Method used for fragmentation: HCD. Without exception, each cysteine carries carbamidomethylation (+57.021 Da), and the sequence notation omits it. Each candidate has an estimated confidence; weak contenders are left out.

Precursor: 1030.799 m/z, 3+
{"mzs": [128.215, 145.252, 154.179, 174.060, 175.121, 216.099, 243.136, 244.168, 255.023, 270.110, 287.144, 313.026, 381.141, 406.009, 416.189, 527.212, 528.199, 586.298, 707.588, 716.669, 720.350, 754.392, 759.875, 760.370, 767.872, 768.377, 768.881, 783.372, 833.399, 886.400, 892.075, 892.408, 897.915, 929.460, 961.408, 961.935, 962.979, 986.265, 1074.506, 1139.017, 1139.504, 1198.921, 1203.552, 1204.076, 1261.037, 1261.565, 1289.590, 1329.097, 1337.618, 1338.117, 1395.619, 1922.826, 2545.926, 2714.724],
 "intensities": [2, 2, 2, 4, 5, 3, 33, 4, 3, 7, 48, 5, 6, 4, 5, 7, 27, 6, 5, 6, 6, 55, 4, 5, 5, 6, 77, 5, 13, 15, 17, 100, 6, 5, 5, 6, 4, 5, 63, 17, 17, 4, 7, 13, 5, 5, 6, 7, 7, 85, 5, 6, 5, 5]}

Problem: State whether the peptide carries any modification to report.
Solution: Yes, this peptide has acetylation on the N-terminus.

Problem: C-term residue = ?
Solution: It is arginine (R).

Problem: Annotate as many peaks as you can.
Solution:
  175.121 y1 +R
  586.298 y5
  754.392 y7 +PA
  720.350 y13(2+)
  768.881 y14(2+) +P
  833.399 y15(2+) +E
  897.915 y16(2+) +E
  961.935 y17(2+) +Q
  1074.506 y19(2+) +PQ
  1139.017 y20(2+) +E
  1203.552 y21(2+) +E
  1289.590 y23(2+) +GD
  1338.117 y24(2+) +P
  892.408 y24(3+)
  174.060 b1 +(+42.01)-M
  287.144 b2 +L
  416.189 b3 +E
  759.875 y14-H2O(2+)
  760.370 y14-NH3(2+)
  1329.097 y24-H2O(2+)
  243.136 internal LE
  270.110 internal PGD
  528.199 internal PGDEE

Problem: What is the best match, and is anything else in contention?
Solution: (+42.01)-MLEPGDEEPQQEEPPTESRDPAPGQER
Confidence in the match: very high